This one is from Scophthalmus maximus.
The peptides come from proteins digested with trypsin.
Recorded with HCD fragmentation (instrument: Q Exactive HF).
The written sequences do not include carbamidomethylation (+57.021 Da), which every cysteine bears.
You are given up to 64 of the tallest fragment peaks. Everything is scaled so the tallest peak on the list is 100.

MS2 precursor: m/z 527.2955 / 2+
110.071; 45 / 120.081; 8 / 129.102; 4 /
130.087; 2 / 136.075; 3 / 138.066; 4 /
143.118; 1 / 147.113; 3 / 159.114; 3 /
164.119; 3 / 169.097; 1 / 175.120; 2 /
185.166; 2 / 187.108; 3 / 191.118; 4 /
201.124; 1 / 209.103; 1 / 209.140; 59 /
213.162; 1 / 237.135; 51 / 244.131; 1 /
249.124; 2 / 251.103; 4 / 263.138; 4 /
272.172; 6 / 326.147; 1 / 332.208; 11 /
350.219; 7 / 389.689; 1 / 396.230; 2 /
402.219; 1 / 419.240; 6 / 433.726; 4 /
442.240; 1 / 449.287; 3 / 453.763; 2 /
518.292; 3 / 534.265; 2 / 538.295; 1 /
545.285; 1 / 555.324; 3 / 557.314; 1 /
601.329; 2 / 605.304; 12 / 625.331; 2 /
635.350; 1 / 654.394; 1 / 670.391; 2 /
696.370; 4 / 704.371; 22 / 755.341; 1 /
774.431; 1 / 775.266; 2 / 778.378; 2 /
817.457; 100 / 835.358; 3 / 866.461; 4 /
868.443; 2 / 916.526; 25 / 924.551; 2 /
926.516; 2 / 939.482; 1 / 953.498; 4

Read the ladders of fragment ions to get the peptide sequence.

The precursor's neutral mass is 1052.576 Da, given m/z 527.2955 and charge 2+.

y ions: C-terminus first, starting mass water plus a proton (19.018):
y2 263.138: +244.120 = a gap that may be F + P, or L/I + M (this step gives no order)
y3 419.240: +156.102 = R
y4 534.265: +115.025 = D
y5 605.304: +71.039 = A
y6 704.371: +99.067 = V
y7 817.457: +113.086 = L/I
y8 916.526: +99.069 = V
Last y ion to whole peptide (MH+): 137.06 = H

b series, N-terminal residue first, counted from a proton (1.007):
b2 237.135: +236.128 = a gap that may be H + V (this step gives no order)
b3 350.219: +113.084 = L/I
b4 449.287: +99.068 = V
b(n) 635.350: +186.063 = a gap that may be W, or A + D, or E + G (this step gives no order)
Between the last b ion and the whole peptide (MH+ - H2O): 400.22 = residues left unassigned

Combined: HVLVADR[244.120]. These steps give only the mass of each gap. L is written for L/I.

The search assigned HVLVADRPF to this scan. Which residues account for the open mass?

Gap 244.120 -> PF (244.121)
Calculated mass 1052.577 Da; observed 1052.576 Da.

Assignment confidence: confident
Interpreted peaks: y7 = 817.457; a2 = 209.140; b2 = 237.135; imm(H) = 110.071; y8 = 916.526; y6 = 704.371; y5 = 605.304; b3-H2O = 332.208; imm(F) = 120.081; b3 = 350.219; y3 = 419.240; y2 = 263.138; b4 = 449.287; p-H2O++ = 518.292; y4 = 534.265; b7++ = 396.230; int VL-CO = 185.166; int VADR = 442.240; b6 = 635.350; int VL = 213.162; b7-NH3 = 774.431